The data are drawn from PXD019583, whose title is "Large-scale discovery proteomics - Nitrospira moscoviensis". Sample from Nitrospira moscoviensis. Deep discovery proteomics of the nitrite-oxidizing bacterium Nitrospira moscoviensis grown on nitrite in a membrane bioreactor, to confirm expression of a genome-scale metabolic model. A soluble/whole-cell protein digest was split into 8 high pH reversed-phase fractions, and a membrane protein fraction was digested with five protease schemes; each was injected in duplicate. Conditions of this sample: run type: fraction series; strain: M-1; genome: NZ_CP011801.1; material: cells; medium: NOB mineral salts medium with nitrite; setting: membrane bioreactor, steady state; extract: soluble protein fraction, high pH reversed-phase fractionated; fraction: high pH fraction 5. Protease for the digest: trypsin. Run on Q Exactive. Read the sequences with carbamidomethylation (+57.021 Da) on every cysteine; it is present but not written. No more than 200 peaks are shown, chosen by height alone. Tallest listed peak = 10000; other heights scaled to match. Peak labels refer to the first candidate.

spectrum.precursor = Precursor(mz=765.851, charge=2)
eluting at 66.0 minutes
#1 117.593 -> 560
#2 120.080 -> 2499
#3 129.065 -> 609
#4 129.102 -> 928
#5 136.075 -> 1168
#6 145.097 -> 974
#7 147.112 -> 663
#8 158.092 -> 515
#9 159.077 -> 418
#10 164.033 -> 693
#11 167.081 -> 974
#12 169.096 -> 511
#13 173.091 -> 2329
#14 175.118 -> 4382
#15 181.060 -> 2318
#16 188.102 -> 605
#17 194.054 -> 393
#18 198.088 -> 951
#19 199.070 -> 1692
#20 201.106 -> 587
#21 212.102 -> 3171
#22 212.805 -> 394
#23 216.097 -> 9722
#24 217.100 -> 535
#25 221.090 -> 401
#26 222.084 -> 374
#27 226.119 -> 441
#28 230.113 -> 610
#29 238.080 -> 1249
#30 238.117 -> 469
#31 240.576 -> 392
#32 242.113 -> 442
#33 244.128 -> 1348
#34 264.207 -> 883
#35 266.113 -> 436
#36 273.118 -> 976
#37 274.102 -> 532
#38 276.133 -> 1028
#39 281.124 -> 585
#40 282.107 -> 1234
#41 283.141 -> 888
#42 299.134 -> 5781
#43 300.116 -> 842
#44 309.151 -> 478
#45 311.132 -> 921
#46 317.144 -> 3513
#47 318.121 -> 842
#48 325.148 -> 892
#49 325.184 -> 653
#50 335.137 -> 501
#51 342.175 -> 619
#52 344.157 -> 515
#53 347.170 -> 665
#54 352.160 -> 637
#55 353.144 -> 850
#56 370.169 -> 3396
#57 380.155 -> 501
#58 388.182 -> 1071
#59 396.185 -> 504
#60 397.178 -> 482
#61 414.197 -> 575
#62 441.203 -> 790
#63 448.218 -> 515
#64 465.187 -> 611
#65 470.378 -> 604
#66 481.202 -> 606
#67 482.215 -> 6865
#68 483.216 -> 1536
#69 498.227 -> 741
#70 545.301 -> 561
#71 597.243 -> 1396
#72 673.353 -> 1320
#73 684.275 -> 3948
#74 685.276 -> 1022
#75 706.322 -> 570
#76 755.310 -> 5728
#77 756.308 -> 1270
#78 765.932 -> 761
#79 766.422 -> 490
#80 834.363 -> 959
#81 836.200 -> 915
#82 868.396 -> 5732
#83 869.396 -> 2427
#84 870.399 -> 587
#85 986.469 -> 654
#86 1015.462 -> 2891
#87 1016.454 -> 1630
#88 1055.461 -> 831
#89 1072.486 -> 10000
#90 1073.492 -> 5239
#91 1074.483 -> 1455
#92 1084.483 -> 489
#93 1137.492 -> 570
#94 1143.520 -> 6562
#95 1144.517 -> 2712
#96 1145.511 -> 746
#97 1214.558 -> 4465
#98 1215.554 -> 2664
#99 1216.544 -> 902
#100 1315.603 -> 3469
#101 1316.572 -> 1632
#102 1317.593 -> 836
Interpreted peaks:
mz,ion
175.118,y1 +R
482.215,y3 +FC
597.243,y4 +D
684.275,y5 +S
755.310,y6 +A
868.396,y7 +L
1015.462,y8 +F
1072.486,y9 +G
1143.520,y10 +A
1214.558,y11 +A
1315.603,y12 +T
216.097,b2 +SQ
317.144,b3 +T
388.182,b4 +A
158.092,y1-17
318.121,y2-17
465.187,y3-17
1055.461,y9-17
198.088,b2-18
199.070,b2-17
299.134,b3-18
300.116,b3-17
370.169,b4-18
441.203,b5-18
498.227,b6-18
188.102,a2
129.065,int. AG
145.097,int. TA-28
159.077,int. AS
173.091,int. TA
212.102,int. QT-18
226.119,int. TAA-18
230.113,int. QT
244.128,int. TAA
274.102,int. ASD
276.133,int. AGF
347.170,int. AAGF
120.080,F immonium
217.100,b2 iso1
483.216,y3 iso1
685.276,y5 iso1
756.308,y6 iso1
869.396,y7 iso1
870.399,y7 iso2
1073.492,y9 iso1
1144.517,y10 iso1
1145.511,y10 iso2
1215.554,y11 iso1
Proposed sequence: SQTAAGFLASDFCR
Est. probability: 99%
Other possibilities: n/a
Molecular formula: C65H99N19O22S
Theoretical neutral mass: 1529.6933 Da
Explained intensity: 75%
Bonds covered: 11 of 13
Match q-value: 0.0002
Protein match: Type 2 DNA topoisomerase 6 subunit B (top6B, A0A0K2GCK6)
Organism: Nitrospira moscoviensis
Measured neutral mass: 1529.687 Da